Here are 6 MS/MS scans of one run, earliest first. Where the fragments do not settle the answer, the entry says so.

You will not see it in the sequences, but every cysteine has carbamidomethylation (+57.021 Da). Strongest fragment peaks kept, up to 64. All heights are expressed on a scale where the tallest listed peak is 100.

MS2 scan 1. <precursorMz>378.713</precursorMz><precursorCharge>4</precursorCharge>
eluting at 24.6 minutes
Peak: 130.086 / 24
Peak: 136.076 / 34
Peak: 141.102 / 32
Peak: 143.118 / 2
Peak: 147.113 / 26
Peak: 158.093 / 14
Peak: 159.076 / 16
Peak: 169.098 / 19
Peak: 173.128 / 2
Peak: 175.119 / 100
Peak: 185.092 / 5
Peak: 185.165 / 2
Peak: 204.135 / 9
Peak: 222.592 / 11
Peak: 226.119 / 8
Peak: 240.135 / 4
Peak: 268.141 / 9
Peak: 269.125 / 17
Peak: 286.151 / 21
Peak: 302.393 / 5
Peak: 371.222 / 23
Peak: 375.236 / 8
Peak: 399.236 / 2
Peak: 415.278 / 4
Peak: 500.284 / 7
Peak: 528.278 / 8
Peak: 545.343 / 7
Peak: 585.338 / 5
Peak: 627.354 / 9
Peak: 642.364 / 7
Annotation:
147.11 y1
204.14 y2
286.15 b2
399.24 b3
642.36 b5
130.09 y1-NH3
268.14 b2-H2O
269.13 b2-NH3
136.08 imm Y
Proposed peptide: ERLRSM[Oxidation]AYGLLGK picked at isotope +2
Posterior probability: 0.65
Lower-ranked matches: none in contention
Neutral mass: 1510.823 Da (M+2 peak)

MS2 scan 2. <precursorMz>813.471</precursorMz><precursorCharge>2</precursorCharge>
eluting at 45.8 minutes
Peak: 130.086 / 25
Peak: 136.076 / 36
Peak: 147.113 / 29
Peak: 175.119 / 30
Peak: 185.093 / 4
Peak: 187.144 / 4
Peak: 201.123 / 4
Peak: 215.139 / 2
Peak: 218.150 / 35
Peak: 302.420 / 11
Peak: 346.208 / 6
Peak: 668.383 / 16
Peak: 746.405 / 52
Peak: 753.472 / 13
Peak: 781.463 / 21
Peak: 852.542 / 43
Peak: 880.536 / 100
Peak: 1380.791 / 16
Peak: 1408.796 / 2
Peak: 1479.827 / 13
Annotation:
147.11 y1
218.15 y2
346.21 y4
668.38 b7
781.46 b8
880.54 b9
130.09 y1-NH3
201.12 y2-NH3
753.47 a8
852.54 a9
Proposed peptide: ARAAALNIVPNSTGAAK picked at isotope +1
Posterior probability: 0.90
Lower-ranked matches: none in contention
Bond coverage: 6 of 16
Neutral mass: 1624.927 Da (M+1 peak)
Order not fixed by the main ion series: A1-N7, P10-T13, G14-A15

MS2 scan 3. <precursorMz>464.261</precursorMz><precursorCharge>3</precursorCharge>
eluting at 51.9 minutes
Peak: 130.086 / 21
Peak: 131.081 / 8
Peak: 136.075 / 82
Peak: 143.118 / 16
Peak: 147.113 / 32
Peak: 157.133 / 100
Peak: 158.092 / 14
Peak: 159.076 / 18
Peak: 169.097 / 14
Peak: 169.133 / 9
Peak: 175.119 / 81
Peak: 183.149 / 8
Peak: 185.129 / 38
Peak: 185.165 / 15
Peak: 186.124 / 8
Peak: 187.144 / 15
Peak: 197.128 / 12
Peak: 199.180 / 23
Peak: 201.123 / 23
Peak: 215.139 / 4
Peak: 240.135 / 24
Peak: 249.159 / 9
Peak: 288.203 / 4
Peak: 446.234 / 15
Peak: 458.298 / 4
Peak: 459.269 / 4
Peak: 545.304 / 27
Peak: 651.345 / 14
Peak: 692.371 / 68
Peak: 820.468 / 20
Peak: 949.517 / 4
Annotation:
175.12 y1
446.23 y4
545.30 y5
692.37 y6
820.47 y7
949.52 y8
185.13 b2
158.09 y1-NH3
157.13 a2
131.08 SA-CO internal
159.08 SA internal
Proposed peptide: AIVSAEKFVQ[Deamidated]AAR
Posterior probability: 0.95
Lower-ranked matches: none in contention
Bond coverage: 7 of 12
Neutral mass: 1389.761 Da
Order not fixed by the main ion series: A1-I2, V3-A5, Q10-A12

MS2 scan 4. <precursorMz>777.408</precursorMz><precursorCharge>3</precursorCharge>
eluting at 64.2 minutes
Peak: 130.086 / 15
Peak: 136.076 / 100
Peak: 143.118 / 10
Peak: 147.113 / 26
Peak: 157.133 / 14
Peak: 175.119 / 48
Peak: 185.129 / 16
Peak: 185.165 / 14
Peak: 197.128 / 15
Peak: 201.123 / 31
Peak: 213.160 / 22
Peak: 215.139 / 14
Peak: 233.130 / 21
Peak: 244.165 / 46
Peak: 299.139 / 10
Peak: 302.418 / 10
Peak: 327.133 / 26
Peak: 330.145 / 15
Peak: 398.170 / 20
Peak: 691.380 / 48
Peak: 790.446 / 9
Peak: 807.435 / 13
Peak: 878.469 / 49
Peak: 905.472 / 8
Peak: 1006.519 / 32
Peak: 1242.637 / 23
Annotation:
147.11 y1
691.38 y6
790.45 y7
905.47 y8
1006.52 y9
215.14 b2
807.44 b7
878.47 b8
130.09 y1-NH3
197.13 b2-H2O
201.12 TV internal
136.08 imm Y
Proposed peptide: ITVHQLN[Deamidated]APYSVTDVPNVAYK
Posterior probability: 0.75
Lower-ranked matches: ITVHQ[Deamidated]LNAPYSVTDVPNVAYK - 0.15
Neutral mass: 2329.202 Da

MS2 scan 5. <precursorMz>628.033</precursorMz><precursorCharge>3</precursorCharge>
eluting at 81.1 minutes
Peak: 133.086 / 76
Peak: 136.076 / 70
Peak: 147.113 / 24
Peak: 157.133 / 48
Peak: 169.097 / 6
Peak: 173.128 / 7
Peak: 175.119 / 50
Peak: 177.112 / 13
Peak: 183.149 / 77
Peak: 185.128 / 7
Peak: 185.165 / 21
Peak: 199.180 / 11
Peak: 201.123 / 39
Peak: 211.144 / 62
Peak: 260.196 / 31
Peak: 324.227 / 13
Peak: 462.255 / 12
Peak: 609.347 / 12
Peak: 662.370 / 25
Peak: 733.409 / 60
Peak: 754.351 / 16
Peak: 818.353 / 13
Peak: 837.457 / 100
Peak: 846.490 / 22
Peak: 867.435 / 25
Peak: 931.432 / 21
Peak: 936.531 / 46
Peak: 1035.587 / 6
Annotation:
147.11 y1
260.20 y2
462.26 y4
662.37 y6
733.41 y7
846.49 y8
185.13 b2
609.35 b6
837.46 b8
936.53 b9
1035.59 b10
157.13 a2
173.13 TV-CO internal
201.12 TV internal
Proposed peptide: ALRPGNVEVVIATVSDLK picked at isotope +1
Posterior probability: 0.99
Lower-ranked matches: none in contention
Bond coverage: 10 of 17
Neutral mass: 1881.077 Da (M+1 peak)
Order not fixed by the main ion series: A1-L2, R3-N6, V7-E8, T13-V14, S15-D16

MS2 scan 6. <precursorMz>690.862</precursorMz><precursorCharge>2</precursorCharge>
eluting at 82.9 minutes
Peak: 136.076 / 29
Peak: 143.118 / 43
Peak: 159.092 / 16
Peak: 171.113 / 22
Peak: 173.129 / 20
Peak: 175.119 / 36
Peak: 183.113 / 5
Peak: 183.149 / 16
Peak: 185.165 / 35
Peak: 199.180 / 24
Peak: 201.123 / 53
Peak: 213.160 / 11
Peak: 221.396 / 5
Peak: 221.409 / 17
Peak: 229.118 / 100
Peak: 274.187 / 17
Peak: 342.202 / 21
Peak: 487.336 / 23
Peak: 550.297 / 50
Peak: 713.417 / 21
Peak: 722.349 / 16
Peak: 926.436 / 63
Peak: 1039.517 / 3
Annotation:
175.12 y1
274.19 y2
550.30 y4
722.35 y6
926.44 y8
1039.52 y9
229.12 b2
342.20 b3
201.12 a2
143.12 IG-CO internal
171.11 IG internal
Proposed peptide: VQ[Deamidated]LIGFGN[Deamidated]FEVR
Posterior probability: 0.99
Lower-ranked matches: none in contention
Bond coverage: 7 of 11
Neutral mass: 1379.709 Da
Order not fixed by the main ion series: V1-Q2, G5-F6, G7-N8, F9-E10

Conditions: Enzyme: trypsin. MS used: Q Exactive.